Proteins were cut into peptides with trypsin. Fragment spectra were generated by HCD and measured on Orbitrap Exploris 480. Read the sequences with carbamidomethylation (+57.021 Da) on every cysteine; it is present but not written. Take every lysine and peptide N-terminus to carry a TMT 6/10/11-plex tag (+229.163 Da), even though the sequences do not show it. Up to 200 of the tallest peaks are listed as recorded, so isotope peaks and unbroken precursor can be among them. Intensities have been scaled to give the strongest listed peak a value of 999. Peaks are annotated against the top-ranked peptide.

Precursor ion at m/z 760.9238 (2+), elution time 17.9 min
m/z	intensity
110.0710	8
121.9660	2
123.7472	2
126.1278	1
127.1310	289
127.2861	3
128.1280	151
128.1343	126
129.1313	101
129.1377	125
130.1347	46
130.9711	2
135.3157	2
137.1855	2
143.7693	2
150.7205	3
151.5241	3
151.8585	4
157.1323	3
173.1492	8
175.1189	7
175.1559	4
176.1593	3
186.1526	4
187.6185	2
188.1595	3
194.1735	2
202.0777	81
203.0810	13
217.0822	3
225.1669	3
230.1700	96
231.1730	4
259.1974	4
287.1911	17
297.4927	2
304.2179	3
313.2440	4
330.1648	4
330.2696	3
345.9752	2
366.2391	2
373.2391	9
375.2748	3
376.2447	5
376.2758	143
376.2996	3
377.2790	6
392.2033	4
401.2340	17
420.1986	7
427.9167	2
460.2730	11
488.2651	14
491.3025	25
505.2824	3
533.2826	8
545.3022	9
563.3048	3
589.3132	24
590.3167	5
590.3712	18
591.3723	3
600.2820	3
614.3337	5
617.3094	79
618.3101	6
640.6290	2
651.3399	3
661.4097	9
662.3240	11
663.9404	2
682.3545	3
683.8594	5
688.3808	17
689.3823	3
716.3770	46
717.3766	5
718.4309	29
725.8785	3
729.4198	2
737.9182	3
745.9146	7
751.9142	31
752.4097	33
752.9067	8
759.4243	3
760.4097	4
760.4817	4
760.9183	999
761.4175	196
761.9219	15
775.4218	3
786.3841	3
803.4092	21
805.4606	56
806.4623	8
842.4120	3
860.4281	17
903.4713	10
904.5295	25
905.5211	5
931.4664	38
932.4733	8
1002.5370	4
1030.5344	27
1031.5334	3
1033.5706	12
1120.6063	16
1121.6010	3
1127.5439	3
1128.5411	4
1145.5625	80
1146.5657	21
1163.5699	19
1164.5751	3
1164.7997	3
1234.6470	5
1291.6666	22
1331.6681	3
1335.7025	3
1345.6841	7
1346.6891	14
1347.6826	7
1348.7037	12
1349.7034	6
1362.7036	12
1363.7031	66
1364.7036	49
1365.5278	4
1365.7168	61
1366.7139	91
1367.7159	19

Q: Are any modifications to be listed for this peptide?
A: No reportable modification.

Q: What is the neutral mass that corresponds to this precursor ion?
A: From (m/z − 1.00728) × 2 we get 1519.833 Da.

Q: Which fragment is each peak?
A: y1+ +K at 376.2758 | y2+ +D at 491.3025 | y3+ +V at 590.3712 | y4+ +A at 661.4097 | y5+ +G at 718.4309 | y6+ +S at 805.4606 | y7+ +V at 904.5295 | y8+ +E at 1033.5706 | y9+ +S at 1120.6063 | y10+ +N at 1234.6470 | b1+ +G at 287.1911 | b2+ +N at 401.2340 | b3+ +S at 488.2651 | b4+ +E at 617.3094 | b5+ +V at 716.3770 | b6+ +S at 803.4092 | b7+ +G at 860.4281 | b8+ +A at 931.4664 | b9+ +V at 1030.5344 | b10+ +D at 1145.5625 | b4-NH3+ at 600.2820 | b6-NH3+ at 786.3841 | b7-H2O+ at 842.4120 | b10-H2O+ at 1127.5439 | b10-NH3+ at 1128.5411 | a1+ at 259.1974 | a2+ at 373.2391 | a3+ at 460.2730 | a4+ at 589.3132 | a5+ at 688.3808 | a8+ at 903.4713 | a9+ at 1002.5370 | parent-H2O++ at 751.9142 | parent-NH3++ at 752.4097 | parent++ at 760.9183 | internal SE at 217.0822 | tag ion at 230.1700 | reporter at 126.1278 | reporter at 127.1310 | reporter at 128.1280 | reporter at 128.1343 | reporter at 129.1313 | reporter at 129.1377 | reporter at 130.1347 | tag ion isotope at 231.1730 | y1+ isotope at 377.2790 | a4+ isotope at 590.3167 | y3+ isotope at 591.3723 | b4+ isotope at 618.3101 | a5+ isotope at 689.3823 | b5+ isotope at 717.3766 | parent-NH3++ isotope at 752.9067 | parent++ isotope at 761.4175 | parent++ 2nd isotope at 761.9219 | y6+ isotope at 806.4623 | b8+ isotope at 932.4733 | b9+ isotope at 1031.5334 | y9+ isotope at 1121.6010 | b10+ isotope at 1146.5657

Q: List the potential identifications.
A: GNSEVSGAVDK
P(correct): 90%
Runners-up: none

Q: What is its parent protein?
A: DNA gyrase subunit B (gyrB, A0A3G5Z5C6, Chryseobacterium indologenes), residues 346 to 356 (shared; other genes: 1).

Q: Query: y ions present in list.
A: y1, y2, y3, y4, y5, y6, y7, y8, y9 and y10.

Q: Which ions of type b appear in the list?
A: b1, b2, b3, b4, b5, b6, b7, b8, b9 and b10.